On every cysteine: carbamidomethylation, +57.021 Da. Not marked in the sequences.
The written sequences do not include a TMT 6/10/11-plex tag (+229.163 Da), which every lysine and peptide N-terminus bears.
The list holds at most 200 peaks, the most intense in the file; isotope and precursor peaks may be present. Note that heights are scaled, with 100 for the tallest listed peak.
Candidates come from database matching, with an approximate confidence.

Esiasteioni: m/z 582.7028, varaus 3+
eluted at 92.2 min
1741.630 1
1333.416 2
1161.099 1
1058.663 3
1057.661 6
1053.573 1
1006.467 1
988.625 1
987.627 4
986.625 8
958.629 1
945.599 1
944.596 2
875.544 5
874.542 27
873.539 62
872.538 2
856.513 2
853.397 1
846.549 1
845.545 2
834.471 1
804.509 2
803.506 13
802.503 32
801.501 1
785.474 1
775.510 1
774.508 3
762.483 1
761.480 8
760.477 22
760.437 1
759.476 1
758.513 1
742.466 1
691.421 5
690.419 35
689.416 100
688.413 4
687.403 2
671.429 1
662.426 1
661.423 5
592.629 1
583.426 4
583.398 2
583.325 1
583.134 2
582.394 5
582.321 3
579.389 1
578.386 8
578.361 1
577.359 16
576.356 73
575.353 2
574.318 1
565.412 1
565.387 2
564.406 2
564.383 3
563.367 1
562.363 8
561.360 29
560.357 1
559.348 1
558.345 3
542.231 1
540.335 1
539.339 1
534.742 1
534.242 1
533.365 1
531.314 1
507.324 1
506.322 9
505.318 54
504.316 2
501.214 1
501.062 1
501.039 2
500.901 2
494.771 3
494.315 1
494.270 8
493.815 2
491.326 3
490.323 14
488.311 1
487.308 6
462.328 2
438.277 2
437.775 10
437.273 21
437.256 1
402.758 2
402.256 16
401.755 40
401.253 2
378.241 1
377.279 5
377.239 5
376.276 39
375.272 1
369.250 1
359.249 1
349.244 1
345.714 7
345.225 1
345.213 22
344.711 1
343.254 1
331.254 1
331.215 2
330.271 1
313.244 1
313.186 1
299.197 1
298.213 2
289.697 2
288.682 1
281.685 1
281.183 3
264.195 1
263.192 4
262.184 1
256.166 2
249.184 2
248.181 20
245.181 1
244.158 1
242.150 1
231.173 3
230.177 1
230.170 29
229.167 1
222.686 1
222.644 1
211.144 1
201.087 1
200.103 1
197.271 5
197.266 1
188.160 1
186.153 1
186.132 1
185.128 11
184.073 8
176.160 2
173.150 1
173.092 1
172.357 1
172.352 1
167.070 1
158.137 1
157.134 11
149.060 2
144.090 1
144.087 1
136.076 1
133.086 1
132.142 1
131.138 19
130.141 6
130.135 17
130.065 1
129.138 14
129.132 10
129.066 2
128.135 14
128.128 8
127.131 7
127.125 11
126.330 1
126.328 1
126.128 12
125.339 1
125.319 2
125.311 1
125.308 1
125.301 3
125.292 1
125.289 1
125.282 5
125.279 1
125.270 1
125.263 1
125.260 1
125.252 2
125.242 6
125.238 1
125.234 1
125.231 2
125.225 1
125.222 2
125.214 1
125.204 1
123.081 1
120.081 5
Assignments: 120.08 imm(F); 126.13 reporter ion; 127.13 reporter ion; 127.13 reporter ion; 128.13 reporter ion; 128.14 reporter ion; 129.13 reporter ion; 129.14 reporter ion; 130.14 reporter ion; 130.14 reporter ion; 131.14 reporter ion; 132.14 reporter ion isotope; 157.13 internal-LA-CO; 158.14 internal-LA-CO isotope; 173.09 internal-AE-CO; 185.13 internal-LA; 186.13 internal-LA isotope; 200.10 internal-AQ; 201.09 internal-AE; 230.17 intact tag; 231.17 intact tag isotope; 242.15 internal-QL; 244.16 y(2)-H2O++; 256.17 internal-ALA; 288.68 y(3)++; 298.21 internal-LAL; 313.19 internal-LAQ; 345.23 y(4)++; 349.24 a(1)+; 359.25 y(1)-NH3+; 369.25 internal-LALA; 376.28 y(1)+; 377.24 b(1)+; 377.28 y(1)+ isotope; 378.24 b(1)+ isotope; 462.33 a(2)+; 487.31 y(2)-H2O+; 488.31 y(2)-H2O+ isotope; 490.32 b(2)+; 491.33 b(2)+ isotope; 505.32 y(2)+; 506.32 y(2)+ isotope; 507.32 y(2)+ 2nd isotope; 533.37 a(3)+; 558.35 y(3)-H2O+; 559.35 y(3)-H2O+ isotope; 561.36 b(3)+; 562.36 b(3)+ isotope; 563.37 b(3)+ 2nd isotope; 576.36 y(3)+; 577.36 y(3)+ isotope; 578.36 y(3)+ 2nd isotope; 661.42 a(4)+; 662.43 a(4)+ isotope; 671.43 y(4)-H2O+; 689.42 b(4)+; 690.42 b(4)+ isotope; 691.42 b(4)+ 2nd isotope; 742.47 y(5)-H2O+; 760.48 y(5)+; 761.48 y(5)+ isotope; 762.48 y(5)+ 2nd isotope; 774.51 a(5)+; 775.51 a(5)+ isotope; 785.47 b(5)-NH3+; 802.50 b(5)+; 803.51 b(5)+ isotope; 804.51 b(5)+ 2nd isotope; 845.55 a(6)+; 846.55 a(6)+ isotope; 856.51 b(6)-NH3+; 873.54 b(6)+; 874.54 b(6)+ isotope; 875.54 b(6)+ 2nd isotope; 944.60 y(7)+; 945.60 y(7)+ isotope; 958.63 a(7)+; 986.63 b(7)+; 987.63 b(7)+ isotope; 988.63 b(7)+ 2nd isotope; 1057.66 b(8)+; 1058.66 b(8)+ isotope
Candidate: FLAQLALALAEK (prob. 99%)
Mods: only the fixed ones
Calculated mass: 1745.0857 Da
Precursor error: +0.5 ppm
Intensity explained: 72%
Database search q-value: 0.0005

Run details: Sample: Gadus morhua. Enzyme: trypsin. Instrument: Q Exactive; fragmentation: HCD.